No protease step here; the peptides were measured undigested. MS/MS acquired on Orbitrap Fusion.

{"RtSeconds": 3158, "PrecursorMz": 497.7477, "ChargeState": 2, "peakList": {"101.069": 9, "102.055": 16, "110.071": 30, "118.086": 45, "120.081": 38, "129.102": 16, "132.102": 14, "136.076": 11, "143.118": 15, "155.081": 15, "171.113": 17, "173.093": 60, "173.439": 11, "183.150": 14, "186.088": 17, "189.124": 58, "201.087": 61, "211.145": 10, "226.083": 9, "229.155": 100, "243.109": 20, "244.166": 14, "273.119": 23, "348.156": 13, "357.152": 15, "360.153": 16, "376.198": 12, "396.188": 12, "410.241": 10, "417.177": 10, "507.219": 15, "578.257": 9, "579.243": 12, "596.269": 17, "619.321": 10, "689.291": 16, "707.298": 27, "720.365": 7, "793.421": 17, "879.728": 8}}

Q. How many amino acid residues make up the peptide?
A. 10 residues in total.

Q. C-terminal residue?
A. Valine, written V.

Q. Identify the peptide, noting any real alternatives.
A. AEFSSGQVAV (very high)

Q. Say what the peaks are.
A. y1 118.086, y2 189.124, b2 201.087, b3 348.156, b6 579.243, b7 707.298, y2-H2O 171.113, b4-H2O 417.177, b7-H2O 689.291, a2 173.093, int SGQ 273.119, int SSGQ 360.153, imm. E 102.055, imm. F 120.081

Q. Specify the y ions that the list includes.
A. y1 and y2.